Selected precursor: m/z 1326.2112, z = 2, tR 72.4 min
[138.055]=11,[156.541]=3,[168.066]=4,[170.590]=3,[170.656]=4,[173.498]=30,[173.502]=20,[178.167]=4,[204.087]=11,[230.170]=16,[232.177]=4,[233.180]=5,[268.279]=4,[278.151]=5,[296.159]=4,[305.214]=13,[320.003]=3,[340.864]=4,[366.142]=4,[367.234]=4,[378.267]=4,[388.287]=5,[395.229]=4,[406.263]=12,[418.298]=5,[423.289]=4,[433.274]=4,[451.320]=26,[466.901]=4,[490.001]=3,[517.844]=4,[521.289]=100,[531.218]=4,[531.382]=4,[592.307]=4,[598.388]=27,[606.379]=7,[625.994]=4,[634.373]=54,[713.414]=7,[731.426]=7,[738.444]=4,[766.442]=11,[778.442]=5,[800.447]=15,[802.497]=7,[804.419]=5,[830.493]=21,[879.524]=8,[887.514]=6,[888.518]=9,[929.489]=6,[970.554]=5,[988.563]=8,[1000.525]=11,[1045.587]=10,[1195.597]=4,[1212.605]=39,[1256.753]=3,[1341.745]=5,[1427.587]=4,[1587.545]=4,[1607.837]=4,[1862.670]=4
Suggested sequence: (+304.21)-TDLPVGTGPPTVPDAESDFK(+304.21) 99%
Modifications: a TMTpro tag on the N-terminus and a TMTpro tag on K20
Elemental formula: C106[13C]14H189N23[15N]4O39
Explained intensity: 62%
Source protein: Uncharacterized protein RGD1310509_predicted (Ccp110, A6I8I5)
Fragment annotation:
451.320: y(1)
598.388: y(2)
713.414: y(3)
800.447: y(4)
929.489: y(5)
1000.525: y(6)
1212.605: y(8)
406.263: b(1)
521.289: b(2)
634.373: b(3)
731.426: b(4)
830.493: b(5)
887.514: b(6)
988.563: b(7)
1045.587: b(8)
970.554: b(7)-H2O
378.267: a(1)
606.379: a(3)
802.497: a(5)
278.151: int(PPT-H2O)
296.159: int(PPT)
367.234: int(LPVG)
395.229: int(PPTV)
305.214: whole tag

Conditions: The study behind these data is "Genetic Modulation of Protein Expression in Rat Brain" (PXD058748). The specimen is from Rattus norvegicus. enzyme=trypsin. The spectra come from Orbitrap Fusion, and fragmentation was by HCD.